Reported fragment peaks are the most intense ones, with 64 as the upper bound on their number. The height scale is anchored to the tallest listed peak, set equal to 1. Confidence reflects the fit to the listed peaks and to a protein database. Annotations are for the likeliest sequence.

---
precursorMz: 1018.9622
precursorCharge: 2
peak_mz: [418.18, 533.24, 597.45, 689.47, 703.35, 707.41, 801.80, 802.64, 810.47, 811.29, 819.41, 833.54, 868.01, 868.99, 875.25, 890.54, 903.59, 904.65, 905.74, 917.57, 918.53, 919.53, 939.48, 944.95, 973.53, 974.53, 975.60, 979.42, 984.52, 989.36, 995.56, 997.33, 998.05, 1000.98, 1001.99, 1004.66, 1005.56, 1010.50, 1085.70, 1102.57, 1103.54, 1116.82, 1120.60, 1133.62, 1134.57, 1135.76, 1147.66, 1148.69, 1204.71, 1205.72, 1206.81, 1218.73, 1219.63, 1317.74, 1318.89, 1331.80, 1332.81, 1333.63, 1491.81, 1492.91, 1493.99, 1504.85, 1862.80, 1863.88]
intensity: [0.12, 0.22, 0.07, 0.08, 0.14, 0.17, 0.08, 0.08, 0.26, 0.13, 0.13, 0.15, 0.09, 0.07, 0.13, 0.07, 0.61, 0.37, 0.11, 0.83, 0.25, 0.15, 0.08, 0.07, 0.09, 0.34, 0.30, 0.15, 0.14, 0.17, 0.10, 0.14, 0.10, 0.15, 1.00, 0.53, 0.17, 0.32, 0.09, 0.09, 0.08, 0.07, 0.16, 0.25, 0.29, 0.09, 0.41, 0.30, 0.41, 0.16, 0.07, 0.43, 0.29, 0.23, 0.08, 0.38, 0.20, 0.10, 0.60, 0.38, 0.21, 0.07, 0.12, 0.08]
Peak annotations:
533.24 y5
903.59 y8 +PLC[+57.0215]
1004.66 y9 +T
1133.62 y10 +E
1204.71 y11 +A
1317.74 y12 +L
1491.81 y13 +C[+71.0371]
810.47 y14^2+ +K
875.25 y15^2+ +E
418.18 b3 +C[+57.0215]QE
833.54 b6 +KC[+71.0371]L
1134.57 b9 +AET
1504.85 b12 +PLC[+57.0215]
1862.80 b16
703.35 b5-17
904.65 y8 13C
1005.56 y9 13C
1135.76 b9 13C
1205.72 y11 13C
1318.89 y12 13C
1492.91 y13 13C
1863.88 b16 13C
Best candidate: C[+57.0215]QEKC[+71.0371]LAETPLC[+57.0215]GATER (confidence 90%)
Modifications: carbamidomethylation on C1, propionamide on C5 and carbamidomethylation on C12
Chemical formula: C81H137N25O30S3
Calculated mass: 2035.9125 Da
Precursor mass error: -1.3 ppm
Explained intensity: 39%
Cleavages seen: 10 of 16
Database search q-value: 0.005
Protein match: PDZ domain-containing protein 8 (Pdzd8, B9EJ80)
Protein positions: 873-889
Residues whose order the peaks leave open: C1-Q2, P10-C12, G13-E16

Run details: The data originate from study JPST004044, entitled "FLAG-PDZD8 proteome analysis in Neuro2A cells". Sample from Mus musculus. Sample conditions: strain: Neuro2A; material: cells; extract: FLAG immunoprecipitate. The enzyme used for digestion was trypsin. The mass spectrometer was LTQ Orbitrap. Fragment tolerance: 0.5 m/z.